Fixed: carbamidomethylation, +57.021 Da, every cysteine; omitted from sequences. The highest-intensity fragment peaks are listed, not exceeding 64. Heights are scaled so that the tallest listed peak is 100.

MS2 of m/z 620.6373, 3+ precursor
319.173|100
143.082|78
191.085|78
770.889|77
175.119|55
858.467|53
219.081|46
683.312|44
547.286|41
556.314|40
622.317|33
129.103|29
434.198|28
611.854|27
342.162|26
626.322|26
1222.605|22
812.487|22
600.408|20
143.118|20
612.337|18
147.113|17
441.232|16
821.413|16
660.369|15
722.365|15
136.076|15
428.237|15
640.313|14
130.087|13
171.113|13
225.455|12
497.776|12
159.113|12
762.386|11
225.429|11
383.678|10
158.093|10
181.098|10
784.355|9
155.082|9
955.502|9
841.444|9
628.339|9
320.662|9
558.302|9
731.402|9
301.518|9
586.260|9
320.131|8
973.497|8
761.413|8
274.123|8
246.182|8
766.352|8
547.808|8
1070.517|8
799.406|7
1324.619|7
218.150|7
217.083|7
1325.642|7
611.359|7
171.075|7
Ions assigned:
319.173,y(3)
191.085,a(2)
770.889,y(14)^2
175.119,y(1)
858.467,y(8)
219.081,b(2)
683.312,int PGERQD
547.286,y(5)
434.198,y(4)
821.413,y(15)^2
660.369,y(6)
722.365,y(13)^2
762.386,y(14)-NH3^2
158.093,y(1)-NH3
155.082,int PG
841.444,y(8)-NH3
320.131,b(3)
973.497,y(9)
761.413,y(7)
Peptide: SMTPGERQDPTIIN(deam)GSR (almost certain, 99%)
Chemical formula: C75H126N24O29S; Precursor error: +3.1 ppm; Backbone bonds with an ion: 11 of 16; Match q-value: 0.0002

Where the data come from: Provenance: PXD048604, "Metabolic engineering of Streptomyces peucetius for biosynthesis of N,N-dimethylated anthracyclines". Species of origin: Streptomyces peucetius subsp. caesius. The peptides result from digestion with trypsin. Acquisition details: instrument Q Exactive HF, fragmentation HCD.